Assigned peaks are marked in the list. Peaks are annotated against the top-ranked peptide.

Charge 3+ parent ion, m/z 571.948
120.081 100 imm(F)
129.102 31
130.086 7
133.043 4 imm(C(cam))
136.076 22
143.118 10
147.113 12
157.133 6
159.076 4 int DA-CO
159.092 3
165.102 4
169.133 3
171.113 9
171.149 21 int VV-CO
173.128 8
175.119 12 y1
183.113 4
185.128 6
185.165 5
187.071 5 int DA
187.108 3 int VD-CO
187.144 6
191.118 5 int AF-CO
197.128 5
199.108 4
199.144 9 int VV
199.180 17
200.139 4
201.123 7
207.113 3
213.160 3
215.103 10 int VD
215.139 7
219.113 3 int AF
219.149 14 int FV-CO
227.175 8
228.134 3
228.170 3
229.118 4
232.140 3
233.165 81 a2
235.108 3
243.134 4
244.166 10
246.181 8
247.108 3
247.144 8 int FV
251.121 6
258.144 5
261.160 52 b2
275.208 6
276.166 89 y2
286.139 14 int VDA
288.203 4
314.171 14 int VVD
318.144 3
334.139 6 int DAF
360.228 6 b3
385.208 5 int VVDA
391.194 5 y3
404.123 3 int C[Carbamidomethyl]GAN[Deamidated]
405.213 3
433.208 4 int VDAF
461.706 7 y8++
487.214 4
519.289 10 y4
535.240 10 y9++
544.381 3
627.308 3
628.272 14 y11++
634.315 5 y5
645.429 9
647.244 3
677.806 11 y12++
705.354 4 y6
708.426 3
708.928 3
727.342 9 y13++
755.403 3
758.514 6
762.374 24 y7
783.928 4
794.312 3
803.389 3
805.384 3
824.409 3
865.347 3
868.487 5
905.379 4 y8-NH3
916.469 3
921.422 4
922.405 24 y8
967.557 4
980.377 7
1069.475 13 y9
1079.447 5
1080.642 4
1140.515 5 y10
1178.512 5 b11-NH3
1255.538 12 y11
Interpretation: LFVVDAFC[Carbamidomethyl]GAN[Deamidated]KDTR (near certain, 99%)
Formula: C75H116N20O24S; Intensity explained: 65%; Bond coverage: 13 of 14; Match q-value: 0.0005; From protein: Phosphoenolpyruvate carboxykinase (ATP) (pckA, C7GDF5); Protein positions: 111-125; Organism: Roseburia intestinalis; Residues the ladder does not order: L1-F2

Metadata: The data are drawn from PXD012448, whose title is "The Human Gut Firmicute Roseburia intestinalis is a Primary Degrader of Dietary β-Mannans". The specimen is from Roseburia intestinalis L1-82. Recorded for this sample: strain: L1-82; genome: PRJNA30005; medium: YCFA with 0.5% glucose; time: mid-exponential phase. Proteins were proteolysed with trypsin. Instrument: Q Exactive, HCD.